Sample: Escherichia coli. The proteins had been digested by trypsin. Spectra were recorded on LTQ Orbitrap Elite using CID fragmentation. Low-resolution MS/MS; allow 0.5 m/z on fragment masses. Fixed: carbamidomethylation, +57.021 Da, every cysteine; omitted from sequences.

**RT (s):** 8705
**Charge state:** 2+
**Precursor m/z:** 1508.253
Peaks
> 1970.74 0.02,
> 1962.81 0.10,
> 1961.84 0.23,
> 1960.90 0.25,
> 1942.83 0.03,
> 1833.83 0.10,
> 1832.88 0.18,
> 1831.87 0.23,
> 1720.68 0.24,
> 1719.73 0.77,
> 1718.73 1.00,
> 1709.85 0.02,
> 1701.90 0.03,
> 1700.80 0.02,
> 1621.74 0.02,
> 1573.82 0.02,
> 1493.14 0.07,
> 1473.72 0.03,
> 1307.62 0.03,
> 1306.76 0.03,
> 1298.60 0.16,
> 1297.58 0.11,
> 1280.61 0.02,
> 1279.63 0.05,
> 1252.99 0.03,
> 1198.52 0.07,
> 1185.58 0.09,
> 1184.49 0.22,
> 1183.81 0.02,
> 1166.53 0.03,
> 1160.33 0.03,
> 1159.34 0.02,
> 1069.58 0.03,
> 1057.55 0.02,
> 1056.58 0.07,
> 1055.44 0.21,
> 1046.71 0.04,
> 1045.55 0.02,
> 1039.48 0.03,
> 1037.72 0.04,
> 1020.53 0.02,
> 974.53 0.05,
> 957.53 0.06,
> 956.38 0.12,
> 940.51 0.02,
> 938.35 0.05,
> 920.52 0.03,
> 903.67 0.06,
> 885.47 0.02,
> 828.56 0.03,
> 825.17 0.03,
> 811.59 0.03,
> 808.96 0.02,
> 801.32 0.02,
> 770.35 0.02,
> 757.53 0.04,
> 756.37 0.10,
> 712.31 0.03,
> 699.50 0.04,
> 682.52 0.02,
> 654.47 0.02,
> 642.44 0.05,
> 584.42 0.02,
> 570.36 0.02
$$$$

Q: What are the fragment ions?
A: 642.44: y6; 756.37: y7 +N; 974.53: y9 +AF; 1045.55: y10 +A; 1306.76: y12 +FN; 1621.74: y15 +EGE; 811.59: y15^2; 1718.73: y16 +P; 1831.87: y17 +L; 1960.90: y18 +E; 570.36: b5; 956.38: b9; 1055.44: b10 +V; 1184.49: b11 +E; 1297.58: b12 +L; 1709.85: b16; 1970.74: b18 +FN; 1700.80: y16-18; 938.35: b9-18; 1166.53: b11-18; 1279.63: b12-18; 757.53: y7+i; 1056.58: b10+i; 1185.58: b11+i; 1280.61: b12-18+i; 1307.62: y12+i; 1719.73: y16+i; 1832.88: y17+i; 1961.84: y18+i

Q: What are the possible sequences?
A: {"DDLLLEEGAVELPEGEFNAAFNPEAVVK": "99%"}